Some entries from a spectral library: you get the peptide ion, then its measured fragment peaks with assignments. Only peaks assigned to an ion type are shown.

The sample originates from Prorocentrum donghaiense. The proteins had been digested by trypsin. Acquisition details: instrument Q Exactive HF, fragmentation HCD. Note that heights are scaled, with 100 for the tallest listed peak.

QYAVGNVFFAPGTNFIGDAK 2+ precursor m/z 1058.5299
101.071	15	a1
120.081	29	immonium F
129.102	53	y1-H2O
130.086	12	y1-NH3
136.075	22	immonium Y
147.112	24	y1
218.150	22	y2
226.118	12	internal APG
228.134	10	internal AVG
264.134	22	a2
271.140	19	internal VGN
292.128	34	b2
345.155	19	b3-H2O
346.138	19	b3-NH3
363.165	59	b3
390.198	22	y4
444.222	12	b4-H2O
445.206	18	b4-NH3
503.284	14	y5
517.239	12	internal PGTNF
616.271	18	b6-NH3
630.323	12	internal PGTNFI
650.348	9	y6
715.339	37	b7-NH3
764.394	9	y7
1019.515	100	y10
1090.548	30	y11
1237.627	15	y12
1384.690	25	y13
Estimated probability: 0.99

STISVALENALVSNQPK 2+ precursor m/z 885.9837
101.071	17	immonium Q
147.113	5	y1
159.113	13	internal SV-CO
171.076	6	b2-H2O
185.128	6	internal AL
187.108	19	internal SV
189.086	36	b2
201.124	7	internal IS
226.154	13	y2-H2O
244.165	76	y2
258.144	16	internal SVA
284.160	59	b3-H2O
302.170	16	b3
330.140	6	internal SNQ
339.166	23	internal LEN-H2O
354.214	14	y3-H2O
355.195	23	y3-NH3
357.175	14	internal LEN
371.189	55	b4-H2O
389.204	26	b4
398.239	5	internal NALV
428.210	18	internal ALEN
470.258	19	b5-H2O
486.265	22	y4
541.297	24	b6-H2O
556.270	6	y5-NH3
573.298	100	y5
654.378	5	b7-H2O
672.370	39	y6
785.447	33	y7
856.480	18	y8
970.526	50	y9
986.515	6	b10
1081.585	5	b11-H2O
1099.572	49	y10
1195.623	7	y11-NH3
1212.650	42	y11
1283.691	71	y12
1382.763	7	y13
1469.785	18	y14
Estimated probability: 0.99

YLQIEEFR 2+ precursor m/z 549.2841
101.071	19	immonium Q
102.055	5	immonium E
120.081	15	immonium F
136.076	100	immonium Y
158.092	4	y1-NH3
175.119	18	y1
214.154	5	internal LQ-CO
242.150	7	internal LQ
249.159	57	a2
277.154	10	b2
305.160	5	y2-NH3
322.187	21	y2
402.203	2	y6-H2O^2
405.213	5	b3
451.228	9	y3
562.260	3	y4-H2O
580.272	18	y4
693.355	30	y5
803.403	9	y6-H2O
804.389	15	y6-NH3
821.413	37	y6
934.496	7	y7
Estimated probability: 0.99

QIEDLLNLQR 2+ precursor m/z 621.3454
101.071	27	a1
102.055	45	immonium E
175.119	62	y1
201.123	23	internal DL-CO
214.154	100	a2
215.138	34	internal IE-CO
224.139	36	b2-H2O
225.122	35	b2-NH3
227.066	10	internal ED-H2O
228.133	12	internal LN
229.117	14	internal DL
242.150	25	b2
243.132	16	internal IE
245.077	39	internal ED
286.150	10	y2-NH3
303.177	24	y2
353.180	13	b3-H2O
354.164	22	b3-NH3
416.259	20	y3
468.206	22	b4-H2O
469.192	38	b4-NH3
513.275	12	y4-NH3
530.303	72	y4
612.339	11	parent-H2O^2
643.387	77	y5
756.471	57	y6
871.499	49	y7
982.521	11	y8-H2O
983.524	12	y8-H2O 13C
1000.540	89	y8
Estimated probability: 0.99

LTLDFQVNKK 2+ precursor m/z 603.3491
101.071	16	immonium Q
120.080	51	immonium F
129.102	81	y1-H2O
130.086	28	y1-NH3
147.112	15	y1
187.144	100	a2
197.128	29	b2-H2O
215.138	62	b2
276.134	17	internal FQ
310.212	11	b3-H2O
330.166	9	internal TLD
389.251	11	y3
488.317	13	y4
763.448	32	y6
878.469	54	y7
991.554	42	y8
Estimated probability: 0.99